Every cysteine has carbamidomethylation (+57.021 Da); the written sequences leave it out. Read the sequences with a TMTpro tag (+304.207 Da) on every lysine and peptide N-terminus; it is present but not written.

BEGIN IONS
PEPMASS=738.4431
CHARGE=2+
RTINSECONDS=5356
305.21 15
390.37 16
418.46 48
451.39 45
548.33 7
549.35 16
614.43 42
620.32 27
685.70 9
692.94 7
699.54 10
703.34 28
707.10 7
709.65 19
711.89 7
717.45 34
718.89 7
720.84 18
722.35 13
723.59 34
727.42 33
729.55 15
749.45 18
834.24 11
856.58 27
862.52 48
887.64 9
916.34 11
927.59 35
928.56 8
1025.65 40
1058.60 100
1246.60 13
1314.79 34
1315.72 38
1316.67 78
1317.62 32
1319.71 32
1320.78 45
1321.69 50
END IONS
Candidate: MALEIYK
Conf.: medium, 75%
Competing matches: MLAEIYK (very low, 15%)
The peaks leave doubt about the order of one residue pair.
Precursor neutral mass: 1474.872 Da
Peak labels under the best match: 451.39 y1 +K | 614.43 y2 +Y | 727.42 y3 +I | 856.58 y4 +E | 620.32 b3 +MAL | 749.45 b4 +E | 862.52 b5 +I | 1025.65 b6 +Y | 729.55 precursor-18^2

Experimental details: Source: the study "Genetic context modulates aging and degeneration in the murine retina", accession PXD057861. The material is from Mus musculus. The sample: material: retina; mixed conditions: nine mouse strains at 4, 12 and 18 months, both sexes, plus pooled carrier channel. Proteins were cut into peptides with trypsin. Spectra were recorded on Orbitrap Eclipse using CID fragmentation. Fragment m/z values are accurate only to about 0.5.